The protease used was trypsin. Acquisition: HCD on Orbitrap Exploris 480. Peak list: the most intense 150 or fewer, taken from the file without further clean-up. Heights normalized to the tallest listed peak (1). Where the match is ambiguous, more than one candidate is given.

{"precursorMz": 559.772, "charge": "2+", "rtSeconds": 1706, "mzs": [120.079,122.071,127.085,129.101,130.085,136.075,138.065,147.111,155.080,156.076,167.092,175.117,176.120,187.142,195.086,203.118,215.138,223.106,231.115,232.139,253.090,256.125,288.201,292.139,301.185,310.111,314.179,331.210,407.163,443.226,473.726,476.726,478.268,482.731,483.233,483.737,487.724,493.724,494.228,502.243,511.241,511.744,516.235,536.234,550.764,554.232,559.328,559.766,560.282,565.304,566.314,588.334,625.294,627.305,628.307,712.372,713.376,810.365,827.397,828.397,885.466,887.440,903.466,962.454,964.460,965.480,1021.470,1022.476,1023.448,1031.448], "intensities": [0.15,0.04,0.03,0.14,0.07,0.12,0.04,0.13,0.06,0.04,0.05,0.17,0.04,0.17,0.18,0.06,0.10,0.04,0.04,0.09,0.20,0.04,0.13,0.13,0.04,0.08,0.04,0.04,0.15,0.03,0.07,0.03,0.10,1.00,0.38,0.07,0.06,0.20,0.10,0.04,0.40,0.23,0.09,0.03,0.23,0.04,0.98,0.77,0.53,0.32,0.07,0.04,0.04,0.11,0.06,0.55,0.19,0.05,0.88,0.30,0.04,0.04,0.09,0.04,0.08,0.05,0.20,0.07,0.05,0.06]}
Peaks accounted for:
- imm(F), 120.079
- a2+, 127.085
- b2+, 155.080
- internal GH-CO, 167.092
- y1+, 175.117
- y1+ iso1, 176.120
- internal GH, 195.086
- y2+, 232.139
- internal HD, 253.090
- b3+, 292.139
- internal GHD, 310.111
- y3-NH3+, 314.179
- y3+, 331.210
- b4+, 407.163
- y8-H2O++, 473.726
- y4+, 478.268
- y8++, 482.731
- y8++ iso1, 483.233
- y8++ iso2, 483.737
- y9-H2O++, 502.243
- y9++, 511.241
- y9++ iso1, 511.744
- precursor-H2O++, 550.764
- b5+, 554.232
- precursor++, 559.766
- y5+, 565.304
- y6+, 712.372
- y6+ iso1, 713.376
- y7-NH3+, 810.365
- y7+, 827.397
- y7+ iso1, 828.397
- y8+, 964.460
- y9+, 1021.470
- y9+ iso1, 1022.476
ID: PGHDFSFVGR
Estimated confidence: 0.99
Close rivals: nothing close
Modified residues: none
Elemental formula: C51H71N15O14
Calculated monoisotopic mass: 1117.5305 Da
Share of listed intensity explained: 65%
Bonds covered: 9 of 9
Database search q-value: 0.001
Termini: one end was not made by the enzyme